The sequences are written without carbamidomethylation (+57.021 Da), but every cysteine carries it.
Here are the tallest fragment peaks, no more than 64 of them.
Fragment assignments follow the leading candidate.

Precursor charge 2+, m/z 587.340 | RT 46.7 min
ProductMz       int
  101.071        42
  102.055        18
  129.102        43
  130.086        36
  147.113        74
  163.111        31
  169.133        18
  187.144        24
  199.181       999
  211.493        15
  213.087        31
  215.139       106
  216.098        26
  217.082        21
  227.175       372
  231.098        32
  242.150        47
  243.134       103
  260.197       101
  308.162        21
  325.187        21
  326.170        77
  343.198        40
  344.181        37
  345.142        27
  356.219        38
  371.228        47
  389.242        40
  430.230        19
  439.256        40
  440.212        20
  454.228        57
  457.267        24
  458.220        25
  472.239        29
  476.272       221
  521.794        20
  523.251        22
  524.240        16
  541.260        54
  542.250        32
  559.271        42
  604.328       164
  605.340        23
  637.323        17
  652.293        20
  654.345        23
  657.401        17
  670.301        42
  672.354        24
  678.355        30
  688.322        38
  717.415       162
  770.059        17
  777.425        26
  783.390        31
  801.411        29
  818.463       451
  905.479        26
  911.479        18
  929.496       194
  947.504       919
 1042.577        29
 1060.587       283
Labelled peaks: 147.113 -> y1; 260.197 -> y2; 389.242 -> y3; 476.272 -> y4; 604.328 -> y5; 717.415 -> y6; 818.463 -> y7; 947.504 -> y8; 1060.587 -> y9; 227.175 -> b2; 356.219 -> b3; 457.267 -> b4; 129.102 -> y1-H2O; 130.086 -> y1-NH3; 371.228 -> y3-H2O; 929.496 -> y8-H2O; 1042.577 -> y9-H2O; 521.794 -> y9-H2O^2; 439.256 -> b4-H2O; 199.181 -> a2; 187.144 -> int(TL-CO); 213.087 -> int(ET-H2O); 215.139 -> int(TL); 216.098 -> int(QS); 217.082 -> int(SE); 231.098 -> int(ET); 242.150 -> int(LQ); 243.134 -> int(LE); 325.187 -> int(TLQ-H2O); 326.170 -> int(LET-H2O); 343.198 -> int(TLQ); 344.181 -> int(LET); 345.142 -> int(QSE); 430.230 -> int(TLQS); 472.239 -> int(ETLQ); 101.071 -> Q immonium; 102.055 -> E immonium
ID: ILETLQSELK - 0.99
Chemical formula: C52H92N12O18 | Matched intensity: 87% | Bonds covered: 9 of 9 | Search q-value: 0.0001 | Residues the ladder does not order: none

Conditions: Digest: trypsin. The fragmentation method was HCD, and the measurements were made on Q Exactive.